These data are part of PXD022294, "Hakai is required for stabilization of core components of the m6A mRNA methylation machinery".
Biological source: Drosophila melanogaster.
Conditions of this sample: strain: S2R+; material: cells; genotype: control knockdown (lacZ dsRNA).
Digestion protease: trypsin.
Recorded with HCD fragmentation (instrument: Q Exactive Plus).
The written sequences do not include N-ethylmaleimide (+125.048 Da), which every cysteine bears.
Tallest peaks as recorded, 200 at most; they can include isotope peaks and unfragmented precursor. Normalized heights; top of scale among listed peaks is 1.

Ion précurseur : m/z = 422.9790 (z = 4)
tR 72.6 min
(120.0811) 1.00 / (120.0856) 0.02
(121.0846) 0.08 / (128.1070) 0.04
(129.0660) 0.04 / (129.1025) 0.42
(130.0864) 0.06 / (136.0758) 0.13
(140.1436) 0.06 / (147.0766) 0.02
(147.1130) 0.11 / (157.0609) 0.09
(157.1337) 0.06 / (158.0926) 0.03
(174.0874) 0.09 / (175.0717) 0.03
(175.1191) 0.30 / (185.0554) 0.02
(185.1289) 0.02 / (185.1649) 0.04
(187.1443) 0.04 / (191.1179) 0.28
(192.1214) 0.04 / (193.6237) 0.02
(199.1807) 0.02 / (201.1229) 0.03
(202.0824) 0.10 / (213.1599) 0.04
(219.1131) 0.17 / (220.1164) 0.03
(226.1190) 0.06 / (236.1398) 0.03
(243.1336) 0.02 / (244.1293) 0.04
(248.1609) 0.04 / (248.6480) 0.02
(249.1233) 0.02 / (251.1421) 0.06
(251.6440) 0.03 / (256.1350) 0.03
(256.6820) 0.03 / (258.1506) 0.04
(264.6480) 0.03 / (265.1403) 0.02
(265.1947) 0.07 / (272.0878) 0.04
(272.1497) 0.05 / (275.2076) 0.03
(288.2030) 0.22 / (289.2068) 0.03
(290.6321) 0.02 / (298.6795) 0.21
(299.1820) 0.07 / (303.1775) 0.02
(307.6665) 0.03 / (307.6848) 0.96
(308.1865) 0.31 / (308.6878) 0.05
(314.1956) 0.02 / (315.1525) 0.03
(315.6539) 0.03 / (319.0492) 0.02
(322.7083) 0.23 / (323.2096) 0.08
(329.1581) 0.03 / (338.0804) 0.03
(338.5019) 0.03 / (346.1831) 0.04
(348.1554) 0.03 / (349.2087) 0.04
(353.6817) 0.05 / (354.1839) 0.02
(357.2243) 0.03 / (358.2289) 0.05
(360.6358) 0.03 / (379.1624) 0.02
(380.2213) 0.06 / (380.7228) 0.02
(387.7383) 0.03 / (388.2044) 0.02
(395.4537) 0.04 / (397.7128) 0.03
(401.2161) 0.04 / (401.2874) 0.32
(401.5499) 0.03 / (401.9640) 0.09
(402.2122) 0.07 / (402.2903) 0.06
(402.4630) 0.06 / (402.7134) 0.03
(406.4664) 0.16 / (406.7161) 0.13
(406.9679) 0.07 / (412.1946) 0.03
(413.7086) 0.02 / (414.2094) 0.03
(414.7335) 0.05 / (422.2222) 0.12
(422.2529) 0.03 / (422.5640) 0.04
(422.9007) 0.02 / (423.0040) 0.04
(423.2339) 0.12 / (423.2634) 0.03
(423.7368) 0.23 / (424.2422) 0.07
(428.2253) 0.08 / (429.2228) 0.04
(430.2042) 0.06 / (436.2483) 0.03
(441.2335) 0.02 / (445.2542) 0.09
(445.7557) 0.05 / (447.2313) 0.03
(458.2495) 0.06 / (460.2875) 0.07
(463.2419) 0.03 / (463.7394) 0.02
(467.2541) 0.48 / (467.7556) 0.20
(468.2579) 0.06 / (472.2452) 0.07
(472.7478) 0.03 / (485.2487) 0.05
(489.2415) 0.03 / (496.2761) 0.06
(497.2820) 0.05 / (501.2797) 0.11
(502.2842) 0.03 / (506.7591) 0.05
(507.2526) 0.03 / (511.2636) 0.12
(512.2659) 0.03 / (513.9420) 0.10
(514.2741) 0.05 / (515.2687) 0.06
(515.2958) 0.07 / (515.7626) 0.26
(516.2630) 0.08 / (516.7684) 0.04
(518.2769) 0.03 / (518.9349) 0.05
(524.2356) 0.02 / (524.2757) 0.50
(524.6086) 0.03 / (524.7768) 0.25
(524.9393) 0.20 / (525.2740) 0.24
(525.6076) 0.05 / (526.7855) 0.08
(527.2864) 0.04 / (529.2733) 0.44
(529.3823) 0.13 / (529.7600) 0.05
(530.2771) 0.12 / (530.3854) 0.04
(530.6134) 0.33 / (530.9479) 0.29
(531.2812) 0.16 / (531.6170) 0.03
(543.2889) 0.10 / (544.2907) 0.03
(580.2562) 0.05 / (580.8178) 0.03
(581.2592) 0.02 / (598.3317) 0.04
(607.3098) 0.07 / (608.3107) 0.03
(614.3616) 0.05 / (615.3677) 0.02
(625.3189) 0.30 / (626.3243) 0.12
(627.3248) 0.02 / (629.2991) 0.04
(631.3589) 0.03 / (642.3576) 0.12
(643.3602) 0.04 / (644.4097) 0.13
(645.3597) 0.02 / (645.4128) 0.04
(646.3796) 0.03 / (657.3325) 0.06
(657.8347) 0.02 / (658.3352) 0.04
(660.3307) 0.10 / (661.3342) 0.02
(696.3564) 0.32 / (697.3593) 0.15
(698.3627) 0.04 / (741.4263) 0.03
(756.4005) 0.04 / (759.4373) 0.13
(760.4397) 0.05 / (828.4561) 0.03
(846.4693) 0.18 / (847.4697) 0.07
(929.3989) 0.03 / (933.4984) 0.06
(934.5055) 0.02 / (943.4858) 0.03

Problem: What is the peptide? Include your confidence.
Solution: VGRDTINSSDDKILR
Confidence: 99%

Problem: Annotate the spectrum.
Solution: a2 = 129.1025 | internal SS-CO = 147.0766 | internal SS-H2O = 157.0609 | y1-NH3 = 158.0926 | internal NS-CO = 174.0874 | internal SS = 175.0717 | y1 = 175.1191 | internal NS = 202.0824 | internal DK = 244.1293 | b5-H2O(2+) = 256.1350 | y4-NH3(2+) = 256.6820 | b5(2+) = 265.1403 | y4(2+) = 265.1947 | y2 = 288.2030 | y2 iso1 = 289.2068 | y5-NH3(2+) = 314.1956 | y5(2+) = 322.7083 | y5(2+) iso1 = 323.2096 | internal GRD = 329.1581 | y6(2+) = 380.2213 | y6(2+) iso1 = 380.7228 | y3 = 401.2874 | b8-NH3(2+) = 413.7086 | y7-H2O(2+) = 414.7335 | b4 = 428.2253 | internal GRDT = 430.2042 | y8-H2O(2+) = 458.2495 | y8(2+) = 467.2541 | y8(2+) iso1 = 467.7556 | y8(2+) iso2 = 468.2579 | a5 = 501.2797 | a5 iso1 = 502.2842 | b5-H2O = 511.2636 | b5-H2O iso1 = 512.2659 | y9-H2O(2+) = 515.2687 | y9-NH3(2+) = 515.7626 | y9-NH3(2+) iso1 = 516.2630 | y9-NH3(2+) iso2 = 516.7684 | y9(2+) = 524.2757 | y9(2+) iso1 = 524.7768 | y9(2+) iso2 = 525.2740 | b5 = 529.2733 | y4 = 529.3823 | b5 iso1 = 530.2771 | y4 iso1 = 530.3854 | y14(3+) = 530.6134 | y14(3+) iso1 = 530.9479 | y14(3+) iso2 = 531.2812 | y14(3+) iso3 = 531.6170 | y10(2+) = 580.8178 | a6 = 614.3616 | a6 iso1 = 615.3677 | b6 = 642.3576 | b6 iso1 = 643.3602 | y5 = 644.4097 | y5 iso1 = 645.4128 | y6-H2O = 741.4263 | b7 = 756.4005 | y6 = 759.4373 | y6 iso1 = 760.4397 | y7-H2O = 828.4561 | y7 = 846.4693 | y7 iso1 = 847.4697 | y8 = 933.4984 | y8 iso1 = 934.5055

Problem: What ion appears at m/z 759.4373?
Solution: The ion at m/z 759.4373 is y6, corresponding to the last 6 residues (DDKILR), charge 1+.

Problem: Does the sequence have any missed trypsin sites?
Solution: 2 (after R3 and K12).

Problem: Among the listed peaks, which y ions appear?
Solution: y1, y2, y3, y4, y5, y6, y7, y8, y9, y10 and y14.

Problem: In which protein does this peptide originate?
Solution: Vinculin (Vinc, O46037), residues 56 to 70.